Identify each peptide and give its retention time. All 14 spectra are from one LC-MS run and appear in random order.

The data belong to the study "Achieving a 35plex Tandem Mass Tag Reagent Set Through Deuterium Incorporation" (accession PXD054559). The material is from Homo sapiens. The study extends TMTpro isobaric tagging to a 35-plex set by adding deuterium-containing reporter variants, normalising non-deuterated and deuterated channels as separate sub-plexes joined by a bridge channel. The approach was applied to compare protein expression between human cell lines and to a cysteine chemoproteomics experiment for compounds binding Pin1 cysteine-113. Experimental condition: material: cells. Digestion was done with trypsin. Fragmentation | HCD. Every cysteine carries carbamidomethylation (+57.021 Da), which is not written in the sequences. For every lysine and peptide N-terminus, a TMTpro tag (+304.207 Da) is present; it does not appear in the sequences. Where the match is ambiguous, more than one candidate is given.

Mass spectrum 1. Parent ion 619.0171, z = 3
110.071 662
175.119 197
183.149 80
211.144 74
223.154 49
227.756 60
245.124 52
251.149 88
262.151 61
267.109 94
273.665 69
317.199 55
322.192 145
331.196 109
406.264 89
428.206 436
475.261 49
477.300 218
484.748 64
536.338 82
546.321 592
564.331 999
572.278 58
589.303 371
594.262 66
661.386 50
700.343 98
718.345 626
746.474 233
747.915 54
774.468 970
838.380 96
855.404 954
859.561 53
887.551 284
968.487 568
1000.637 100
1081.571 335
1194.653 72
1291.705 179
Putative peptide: TASPIILHENNVSR (firm, 99%)
Matched peaks:
110.071	imm. H
175.119	y1
183.149	int. PI-CO
211.144	int. PI
223.154	int. LH-CO
245.124	y2-NH3
251.149	int. LH
262.151	y2
267.109	int. HE
406.264	b1
428.206	y7++
475.261	y4
477.300	b2
484.748	y8++
536.338	a3
546.321	b3-H2O
564.331	b3
572.278	y5-NH3
589.303	y5
661.386	b4
700.343	y6-H2O
718.345	y6
746.474	a5
747.915	b11++
774.468	b5
838.380	y7-NH3
855.404	y7
859.561	a6
887.551	b6
968.487	y8
1000.637	b7
1081.571	y9
1194.653	y10
1291.705	y11
RT: 36.7 min

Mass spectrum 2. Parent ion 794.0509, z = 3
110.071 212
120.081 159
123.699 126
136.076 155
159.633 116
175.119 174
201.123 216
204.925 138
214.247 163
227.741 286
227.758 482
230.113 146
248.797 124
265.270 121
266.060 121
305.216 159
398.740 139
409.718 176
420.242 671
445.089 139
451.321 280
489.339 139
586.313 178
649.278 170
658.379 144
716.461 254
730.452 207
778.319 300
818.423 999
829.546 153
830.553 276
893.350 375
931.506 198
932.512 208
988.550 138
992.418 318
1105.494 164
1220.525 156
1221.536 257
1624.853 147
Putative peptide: DPSVDITQDLVDESEEER (firm, 99%)
Matched peaks:
175.119	y1
230.113	int. TQ
305.216	intact tag
420.242	b1
586.313	b3-H2O
649.278	y5
778.319	y6
818.423	b5
893.350	y7
931.506	b6
932.512	b6 isotope
992.418	y8
1105.494	y9
1220.525	y10
RT: 69.4 min

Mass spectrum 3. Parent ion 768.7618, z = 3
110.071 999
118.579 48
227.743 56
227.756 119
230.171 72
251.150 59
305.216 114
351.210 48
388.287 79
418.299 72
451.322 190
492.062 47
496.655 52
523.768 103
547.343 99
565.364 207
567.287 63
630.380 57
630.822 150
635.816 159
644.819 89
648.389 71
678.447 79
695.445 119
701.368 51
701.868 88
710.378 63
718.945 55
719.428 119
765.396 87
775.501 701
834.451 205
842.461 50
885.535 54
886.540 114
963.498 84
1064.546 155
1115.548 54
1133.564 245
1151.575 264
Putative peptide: LETADETSHLQPLNK (firm, 99%)
Matched peaks:
110.071	imm. H
251.150	int. HL
305.216	intact tag
418.299	b1
451.322	y1
547.343	b2
565.364	y2
630.380	b3-H2O
635.816	b9-H2O++
644.819	b9++
648.389	b3
678.447	y3
701.368	b10++
719.428	b4
765.396	b11++
775.501	y4
834.451	b5
886.540	y5-NH3
963.498	b6
1064.546	b7
1133.564	b8-H2O
1151.575	b8
RT: 53.4 min

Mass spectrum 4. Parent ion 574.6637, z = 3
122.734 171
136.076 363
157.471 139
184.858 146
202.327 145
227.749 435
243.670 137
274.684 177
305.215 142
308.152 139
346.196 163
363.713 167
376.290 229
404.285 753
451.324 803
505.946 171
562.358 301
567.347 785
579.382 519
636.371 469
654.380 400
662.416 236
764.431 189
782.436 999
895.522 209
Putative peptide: VYSQLTM(ox)QK (firm, 99%)
Matched peaks:
136.076	imm. Y
305.215	intact tag
363.713	y3++
376.290	a1
404.285	b1
451.324	y1
562.358	y2-NH3
567.347	b2
579.382	y2
636.371	b3-H2O
654.380	b3
662.416	y3-CH4SO
764.431	b4-H2O
782.436	b4
895.522	b5
RT: 56.2 min

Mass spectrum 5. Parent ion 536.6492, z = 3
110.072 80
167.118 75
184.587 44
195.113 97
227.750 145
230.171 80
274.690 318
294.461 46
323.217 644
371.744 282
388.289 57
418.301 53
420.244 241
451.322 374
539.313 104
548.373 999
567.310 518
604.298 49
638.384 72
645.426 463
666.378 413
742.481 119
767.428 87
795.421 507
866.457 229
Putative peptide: DFVEAPPPK (firm, 99%)
Matched peaks:
167.118	int. PP-CO
195.113	int. PP
274.690	y2++
323.217	y3++
371.744	y4++
420.244	b1
451.322	y1
539.313	a2
548.373	y2
567.310	b2
638.384	a3
645.426	y3
666.378	b3
742.481	y4
767.428	a4
795.421	b4
866.457	b5
RT: 49.2 min

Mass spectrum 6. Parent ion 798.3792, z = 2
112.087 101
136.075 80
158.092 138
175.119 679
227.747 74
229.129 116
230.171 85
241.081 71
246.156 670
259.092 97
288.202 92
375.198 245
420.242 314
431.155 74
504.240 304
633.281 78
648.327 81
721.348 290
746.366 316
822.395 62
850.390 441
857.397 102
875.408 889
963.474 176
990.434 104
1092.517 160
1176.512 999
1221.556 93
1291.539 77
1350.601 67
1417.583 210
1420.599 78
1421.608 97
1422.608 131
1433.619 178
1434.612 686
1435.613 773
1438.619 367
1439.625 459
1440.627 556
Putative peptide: DWDELEEEAR (firm, 99%)
Matched peaks:
112.087	imm. R-NH3
158.092	y1-NH3
175.119	y1
229.129	y2-NH3
241.081	int. EE-H2O
246.156	y2
259.092	int. EE
375.198	y3
420.242	b1
431.155	int. WDE
504.240	y4
633.281	y5
721.348	b3
746.366	y6
822.395	a4
850.390	b4
857.397	y7-H2O
875.408	y7
963.474	b5
990.434	y8
1092.517	b6
1176.512	y9
1221.556	b7
1350.601	b8
RT: 52.7 min

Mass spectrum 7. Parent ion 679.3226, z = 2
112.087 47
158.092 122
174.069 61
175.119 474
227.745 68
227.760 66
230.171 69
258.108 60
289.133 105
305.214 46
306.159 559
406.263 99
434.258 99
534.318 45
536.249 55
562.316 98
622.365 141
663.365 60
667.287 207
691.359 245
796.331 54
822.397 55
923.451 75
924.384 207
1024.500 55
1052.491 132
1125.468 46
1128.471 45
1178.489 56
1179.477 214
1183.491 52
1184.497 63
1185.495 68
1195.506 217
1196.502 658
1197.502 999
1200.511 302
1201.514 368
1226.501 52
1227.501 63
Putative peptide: EQEMTEMR (firm, 99%)
Matched peaks:
112.087	imm. R-NH3
158.092	y1-NH3
175.119	y1
258.108	int. QE
289.133	y2-NH3
305.214	intact tag
306.159	y2
406.263	a1
434.258	b1
534.318	a2
536.249	y4
562.316	b2
663.365	a3
667.287	y5
691.359	b3
796.331	y6
822.397	b4
923.451	b5
924.384	y7
1024.500	a6
1052.491	b6
RT: 19.6 min

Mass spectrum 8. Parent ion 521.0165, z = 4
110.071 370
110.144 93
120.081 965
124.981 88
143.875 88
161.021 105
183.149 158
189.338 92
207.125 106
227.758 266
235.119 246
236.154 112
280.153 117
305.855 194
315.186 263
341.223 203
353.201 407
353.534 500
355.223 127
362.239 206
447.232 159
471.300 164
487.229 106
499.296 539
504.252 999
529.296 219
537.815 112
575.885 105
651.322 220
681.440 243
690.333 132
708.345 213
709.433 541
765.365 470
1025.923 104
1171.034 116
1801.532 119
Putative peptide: GHPIPHGGMQGGFGGQSR (firm, 99%)
Matched peaks:
110.071	imm. H
120.081	imm. F
207.125	int. HP-CO
235.119	int. HP
315.186	b6+++
353.201	b8+++
353.534	b8+++ isotope
355.223	b4++
362.239	b1
447.232	y4
471.300	a2
487.229	y5-NH3
499.296	b2
504.252	y5
529.296	b8++
651.322	y6
681.440	a4
690.333	y7-H2O
708.345	y7
709.433	b4
765.365	y8
RT: 19.1 min

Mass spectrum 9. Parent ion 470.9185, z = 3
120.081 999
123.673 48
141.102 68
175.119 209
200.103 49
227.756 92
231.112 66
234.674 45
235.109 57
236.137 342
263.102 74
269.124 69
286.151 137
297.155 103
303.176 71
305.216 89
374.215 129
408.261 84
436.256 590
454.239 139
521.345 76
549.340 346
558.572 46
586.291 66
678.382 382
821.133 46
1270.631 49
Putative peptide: MLEFDPAQR (firm, 99%)
Matched peaks:
120.081	imm. F
175.119	y1
200.103	int. AQ
235.109	int. FD-CO
236.137	y4++
263.102	int. FD
286.151	y2-NH3
297.155	int. PAQ
303.176	y2
305.216	intact tag
374.215	y3
408.261	a1
436.256	b1
454.239	y4-NH3
521.345	a2
549.340	b2
586.291	y5
678.382	b3
RT: 60.0 min

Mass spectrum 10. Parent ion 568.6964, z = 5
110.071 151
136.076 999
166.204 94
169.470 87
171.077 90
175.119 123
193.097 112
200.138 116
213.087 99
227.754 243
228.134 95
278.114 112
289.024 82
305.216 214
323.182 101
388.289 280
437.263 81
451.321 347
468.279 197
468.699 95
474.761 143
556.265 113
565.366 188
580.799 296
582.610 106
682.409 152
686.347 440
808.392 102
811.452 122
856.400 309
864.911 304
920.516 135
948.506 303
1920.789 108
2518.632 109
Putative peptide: YLTEHPDPNNENIVGYNNK (firm, 99%)
Matched peaks:
110.071	imm. H
136.076	imm. Y
200.138	int. NI-CO
213.087	int. PD
228.134	int. NI
278.114	int. YN
305.216	intact tag
451.321	y1
468.279	b1
474.761	b5++
565.366	y2
580.799	b7++
682.409	b3
686.347	b9++
811.452	b4
856.400	b12-NH3++
864.911	b12++
920.516	a5
948.506	b5
RT: 52.0 min

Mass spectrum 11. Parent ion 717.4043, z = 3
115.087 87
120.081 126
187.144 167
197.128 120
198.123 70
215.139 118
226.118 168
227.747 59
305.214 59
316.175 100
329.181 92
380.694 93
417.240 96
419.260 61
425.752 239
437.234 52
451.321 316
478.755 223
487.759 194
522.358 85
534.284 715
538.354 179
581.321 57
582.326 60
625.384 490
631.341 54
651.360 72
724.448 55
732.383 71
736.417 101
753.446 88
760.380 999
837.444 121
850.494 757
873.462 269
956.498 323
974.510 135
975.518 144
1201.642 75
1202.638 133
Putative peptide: NDPEITINVPQSSK (firm, 99%)
Matched peaks:
187.144	int. IT-CO
197.128	int. VP
198.123	int. PQ-CO
215.139	int. IT
226.118	int. PQ
305.214	intact tag
329.181	int. TIN
417.240	y5-NH3++
419.260	b1
425.752	y5++
451.321	y1
534.284	b2
538.354	y2
625.384	y3
631.341	b3
732.383	a4
736.417	y4-NH3
753.446	y4
760.380	b4
850.494	y5
873.462	b5
956.498	b6-H2O
974.510	b6
975.518	b6 isotope
1201.642	b8
RT: 56.3 min

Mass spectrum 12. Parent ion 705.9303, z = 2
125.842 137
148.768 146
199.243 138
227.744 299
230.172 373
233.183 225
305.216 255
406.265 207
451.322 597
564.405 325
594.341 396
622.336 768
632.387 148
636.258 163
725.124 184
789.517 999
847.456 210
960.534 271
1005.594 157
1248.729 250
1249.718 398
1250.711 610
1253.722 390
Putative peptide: TSEPQLK (good, 90%)
Matched peaks:
305.216	intact tag
406.265	b1
451.322	y1
564.405	y2
594.341	a3
622.336	b3
789.517	y4
847.456	b5
960.534	b6
1005.594	y6
RT: 29.6 min

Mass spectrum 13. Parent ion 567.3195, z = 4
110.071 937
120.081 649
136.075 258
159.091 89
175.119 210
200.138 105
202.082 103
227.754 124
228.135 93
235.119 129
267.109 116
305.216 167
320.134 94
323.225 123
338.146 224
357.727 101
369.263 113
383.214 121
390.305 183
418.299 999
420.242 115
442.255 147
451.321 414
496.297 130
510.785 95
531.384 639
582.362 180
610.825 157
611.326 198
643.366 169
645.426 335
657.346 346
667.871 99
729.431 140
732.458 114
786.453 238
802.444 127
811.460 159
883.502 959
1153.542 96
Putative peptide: LLNSSNIAEHPGFMK (firm, 99%)
Matched peaks:
110.071	imm. H
120.081	imm. F
200.138	int. LN-CO
202.082	int. NS
228.135	int. LN
235.119	int. HP
267.109	int. EH
305.216	intact tag
320.134	int. AEH-H2O
338.146	int. AEH
390.305	a1
418.299	b1
442.255	y5++
451.321	y1
510.785	y6++
531.384	b2
582.362	y2
610.825	y8++
611.326	y8++ isotope
645.426	b3
729.431	y3
732.458	b4
786.453	y4
883.502	y5
RT: 69.8 min

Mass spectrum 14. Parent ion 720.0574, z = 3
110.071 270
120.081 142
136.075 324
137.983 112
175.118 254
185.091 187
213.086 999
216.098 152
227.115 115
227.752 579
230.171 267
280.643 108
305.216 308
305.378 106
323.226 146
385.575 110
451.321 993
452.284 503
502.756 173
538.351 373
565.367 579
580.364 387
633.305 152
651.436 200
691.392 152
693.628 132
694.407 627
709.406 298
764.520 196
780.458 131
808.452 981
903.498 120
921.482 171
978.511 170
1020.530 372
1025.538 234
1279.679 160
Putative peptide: FLENPDLSQTEEK (firm, 99%)
Matched peaks:
120.081	imm. F
185.091	int. PD-CO
213.086	int. PD
216.098	int. SQ
305.216	intact tag
451.321	y1
452.284	b1
565.367	b2
580.364	y2
691.392	y3-H2O
694.407	b3
709.406	y3
780.458	a4
808.452	b4
921.482	y5-NH3
1020.530	b6
1025.538	y6
RT: 63.8 min